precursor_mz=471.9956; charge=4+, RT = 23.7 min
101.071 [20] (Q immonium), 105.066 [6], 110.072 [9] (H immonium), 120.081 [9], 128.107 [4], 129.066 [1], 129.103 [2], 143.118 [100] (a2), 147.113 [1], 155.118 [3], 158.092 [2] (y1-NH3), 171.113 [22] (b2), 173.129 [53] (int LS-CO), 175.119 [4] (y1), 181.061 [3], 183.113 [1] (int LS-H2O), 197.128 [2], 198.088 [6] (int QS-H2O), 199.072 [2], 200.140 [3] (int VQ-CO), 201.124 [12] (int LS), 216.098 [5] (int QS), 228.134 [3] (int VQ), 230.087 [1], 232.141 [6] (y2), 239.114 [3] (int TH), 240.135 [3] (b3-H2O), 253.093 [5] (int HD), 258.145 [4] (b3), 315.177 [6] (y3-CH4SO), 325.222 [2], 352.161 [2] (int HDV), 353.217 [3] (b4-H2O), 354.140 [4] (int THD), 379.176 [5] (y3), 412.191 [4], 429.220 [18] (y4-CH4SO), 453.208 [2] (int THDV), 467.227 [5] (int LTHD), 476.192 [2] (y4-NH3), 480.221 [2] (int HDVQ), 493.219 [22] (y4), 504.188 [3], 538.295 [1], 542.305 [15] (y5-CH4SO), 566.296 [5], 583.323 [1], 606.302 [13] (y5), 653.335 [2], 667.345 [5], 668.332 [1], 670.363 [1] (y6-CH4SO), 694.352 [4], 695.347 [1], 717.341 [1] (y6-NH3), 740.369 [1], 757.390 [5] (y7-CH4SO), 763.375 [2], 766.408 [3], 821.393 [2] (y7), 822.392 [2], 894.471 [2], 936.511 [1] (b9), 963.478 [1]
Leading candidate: GLSILTHDVQSQLNM[Oxidation]GR (99%)
Mods: oxidation on M15
Molecular formula: C78H133N25O27S
Error: +0.5 ppm
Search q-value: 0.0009
Protein match: Talin rod domain-containing protein 1 (TLNRD1, Q9H1K6)
Organism: Homo sapiens
Observed mass: 1883.953 Da
Order not fixed by the main ion series: G1-L2, I4-V9, S11-Q12

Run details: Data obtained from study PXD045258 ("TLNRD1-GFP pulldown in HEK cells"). The sample derives from Homo sapiens. Recorded for this sample: strain: HEK293T; material: cell lysate; genotype: transient expression of GFP-TLNRD1; treatment: GFP-TLNRD1 bait; medium: DMEM with 10% fetal bovine serum; extract: GFP-Trap pulldown. Cleaved with trypsin. MS/MS on Orbitrap Fusion Lumos, fragmentation by HCD.